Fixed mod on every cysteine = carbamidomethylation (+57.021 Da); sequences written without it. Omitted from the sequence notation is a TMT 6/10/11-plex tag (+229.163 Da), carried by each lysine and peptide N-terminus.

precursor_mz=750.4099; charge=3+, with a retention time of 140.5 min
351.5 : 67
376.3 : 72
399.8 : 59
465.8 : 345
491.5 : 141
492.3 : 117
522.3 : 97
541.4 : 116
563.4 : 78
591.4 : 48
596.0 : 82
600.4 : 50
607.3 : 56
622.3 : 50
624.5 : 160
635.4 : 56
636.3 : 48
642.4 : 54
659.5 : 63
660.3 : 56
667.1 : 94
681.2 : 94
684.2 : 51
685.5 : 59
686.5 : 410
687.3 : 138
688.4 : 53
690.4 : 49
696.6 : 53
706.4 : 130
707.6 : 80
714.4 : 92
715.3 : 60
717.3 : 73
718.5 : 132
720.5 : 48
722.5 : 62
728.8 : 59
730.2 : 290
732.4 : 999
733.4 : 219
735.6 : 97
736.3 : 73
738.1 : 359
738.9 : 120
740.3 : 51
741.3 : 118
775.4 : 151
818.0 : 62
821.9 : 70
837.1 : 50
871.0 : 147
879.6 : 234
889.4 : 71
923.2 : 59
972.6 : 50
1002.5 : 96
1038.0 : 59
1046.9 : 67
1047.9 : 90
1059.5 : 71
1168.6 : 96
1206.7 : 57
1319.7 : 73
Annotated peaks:
  607.3 y5
  775.4 y7
  889.4 y8
  1002.5 y9
  1059.5 y10
  1206.7 y11
  1319.7 y12
  465.8 b4 2+
  596.0 b6 2+
  624.5 b7 2+
  681.2 b8 2+
  738.1 b9 2+
  879.6 b12 2+
  1038.0 b15 2+
  685.5 b2-NH3
  871.0 b12-NH3 2+ or b12-H2O 2+
Interpretation: KDLDIFGLNPADESTR
Match confidence: very high
Mods: only the fixed ones | Molecular formula: C93[13C]8H163N23[15N]2O32 | Calculated mass: 2248.2105 Da | Matched intensity: 29% | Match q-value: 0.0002 | Source protein: Platelet-derived growth factor receptor alpha (Pdgfra, P26618) | Taxon: Mus musculus | Precursor neutral mass: 2248.208 Da

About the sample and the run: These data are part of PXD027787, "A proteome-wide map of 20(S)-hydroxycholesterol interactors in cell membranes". The biological material was derived from Mus musculus. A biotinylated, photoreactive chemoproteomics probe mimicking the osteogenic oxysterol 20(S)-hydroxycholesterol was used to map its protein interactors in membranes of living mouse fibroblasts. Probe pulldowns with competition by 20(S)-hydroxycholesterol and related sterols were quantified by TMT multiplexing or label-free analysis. Recorded for this sample: strain: NIH3T3; material: cell lysate; extract: biotinylated 20(S)-hydroxycholesterol probe pulldown; method: TMT6plex labelling, real-time search. The protein sample was treated with trypsin for digestion. Frag. method: CID. Fragments were measured at unit resolution, so match them within 0.5 m/z.